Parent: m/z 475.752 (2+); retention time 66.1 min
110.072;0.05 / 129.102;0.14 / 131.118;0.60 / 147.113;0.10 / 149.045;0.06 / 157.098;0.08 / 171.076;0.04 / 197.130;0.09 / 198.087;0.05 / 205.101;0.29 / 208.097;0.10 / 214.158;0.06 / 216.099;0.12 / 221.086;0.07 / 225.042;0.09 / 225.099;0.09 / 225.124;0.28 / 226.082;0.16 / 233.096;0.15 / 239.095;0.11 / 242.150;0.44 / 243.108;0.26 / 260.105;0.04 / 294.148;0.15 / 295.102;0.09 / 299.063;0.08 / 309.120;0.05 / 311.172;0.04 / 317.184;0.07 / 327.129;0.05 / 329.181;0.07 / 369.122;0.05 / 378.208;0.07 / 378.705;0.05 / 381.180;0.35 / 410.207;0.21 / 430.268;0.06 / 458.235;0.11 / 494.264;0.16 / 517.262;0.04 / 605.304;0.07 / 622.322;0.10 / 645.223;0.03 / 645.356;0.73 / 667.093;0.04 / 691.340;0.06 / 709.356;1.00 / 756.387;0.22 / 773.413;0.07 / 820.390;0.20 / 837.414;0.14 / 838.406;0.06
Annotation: 147.113 -> y1+; 294.148 -> y2+; 381.180 -> y3+; 494.264 -> y4+; 622.322 -> y5+; 709.356 -> y6+; 837.414 -> y7+; 242.150 -> b2+; 329.181 -> b3+; 129.102 -> y1-H2O+; 317.184 -> y3-CH4SO+; 430.268 -> y4-CH4SO+; 645.356 -> y6-CH4SO+; 691.340 -> y6-H2O+; 773.413 -> y7-CH4SO+; 820.390 -> y7-NH3+; 410.207 -> y7-H2O++; 225.124 -> b2-NH3+; 311.172 -> b3-H2O+; 214.158 -> a2+; 198.087 -> int(QS-H2O); 216.099 -> int(QS)
Ranking:
* LQSQLSM(ox)K: 0.99
Mods: oxidation on M7; Formula: C39H71N11O14S; Calculated monoisotopic mass: 949.4903 Da; Intensity explained: 58%; Bonds covered: 7 of 7; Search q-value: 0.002; Specificity: one end was not made by the enzyme

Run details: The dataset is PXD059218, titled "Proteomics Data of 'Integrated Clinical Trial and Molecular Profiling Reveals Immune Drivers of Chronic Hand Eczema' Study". In terms of species, the sample is from Homo sapiens. Sample details: material: skin. The protease used was trypsin. Peptides were fragmented with HCD and the spectra were recorded on Orbitrap Exploris 480.